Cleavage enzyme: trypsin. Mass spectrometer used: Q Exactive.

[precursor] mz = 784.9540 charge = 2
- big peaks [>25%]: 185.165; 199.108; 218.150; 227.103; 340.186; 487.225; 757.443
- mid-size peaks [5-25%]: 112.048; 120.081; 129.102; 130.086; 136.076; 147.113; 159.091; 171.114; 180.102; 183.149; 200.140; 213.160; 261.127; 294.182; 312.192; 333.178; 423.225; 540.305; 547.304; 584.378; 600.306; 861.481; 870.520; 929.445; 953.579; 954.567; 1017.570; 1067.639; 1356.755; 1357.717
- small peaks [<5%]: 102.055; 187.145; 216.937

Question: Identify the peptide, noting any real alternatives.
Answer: VLPEIM(+15.99)IPLTIDAK, probability 99%

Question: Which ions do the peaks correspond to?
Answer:
102.055  immonium E
129.102  y1-H2O
130.086  y1-NH3
147.113  y1
185.165  a2
200.140  y2-H2O
213.160  b2
218.150  y2
294.182  PLT-H2O internal
312.192  PLT internal
333.178  y3
340.186  LPE internal
487.225  PEIM(+15.99) internal
540.305  PLTID internal
547.304  y5
600.306  PEIM(+15.99)I internal
757.443  y7
870.520  y8
1017.570  y9
1356.755  y12

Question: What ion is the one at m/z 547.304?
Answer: The peak at m/z 547.304 is the ion y5, which here means the last 5 residues (TIDAK), charge 1+.